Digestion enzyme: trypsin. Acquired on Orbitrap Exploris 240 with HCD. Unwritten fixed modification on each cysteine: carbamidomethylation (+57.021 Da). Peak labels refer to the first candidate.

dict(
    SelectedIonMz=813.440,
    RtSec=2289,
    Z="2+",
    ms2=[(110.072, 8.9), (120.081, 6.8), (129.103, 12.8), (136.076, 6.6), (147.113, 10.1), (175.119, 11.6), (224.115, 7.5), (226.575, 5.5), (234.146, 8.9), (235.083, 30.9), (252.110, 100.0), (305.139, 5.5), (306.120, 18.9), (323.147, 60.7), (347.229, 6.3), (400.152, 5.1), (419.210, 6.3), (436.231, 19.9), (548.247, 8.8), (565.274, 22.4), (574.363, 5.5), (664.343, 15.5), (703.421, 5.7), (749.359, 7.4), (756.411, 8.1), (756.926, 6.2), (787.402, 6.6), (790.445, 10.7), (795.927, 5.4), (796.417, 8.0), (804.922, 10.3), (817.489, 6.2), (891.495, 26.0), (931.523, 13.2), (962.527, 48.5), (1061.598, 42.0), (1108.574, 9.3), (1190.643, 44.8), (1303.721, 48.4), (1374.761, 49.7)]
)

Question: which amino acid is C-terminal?
Arginine, symbol R.

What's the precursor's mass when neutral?
M = (m/z − 1.00728) × 2 = 1624.865 Da.

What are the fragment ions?
110.072,immonium H
175.119,y1
224.115,a2
235.083,b2-NH3
252.110,b2
305.139,b3-H2O
306.120,b3-NH3
323.147,b3
419.210,b4-NH3
436.231,b4
548.247,b5-NH3
565.274,b5
664.343,b6
756.411,y15++
790.445,y8
804.922,p-NH3++
891.495,y9
962.527,y10
1061.598,y11
1190.643,y12
1303.721,y13
1374.761,y14

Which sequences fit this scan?
NHALEVATSSLASVAR
Match confidence: confident, 99%

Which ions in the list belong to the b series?
b2, b3, b4, b5 and b6.

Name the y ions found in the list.
y1, y8, y9, y10, y11, y12, y13, y14 and y15.

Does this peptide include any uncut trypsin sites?
No.

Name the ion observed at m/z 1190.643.
The ion at m/z 1190.643 is y12, corresponding to the last 12 residues (EVATSSLASVAR), charge 1+.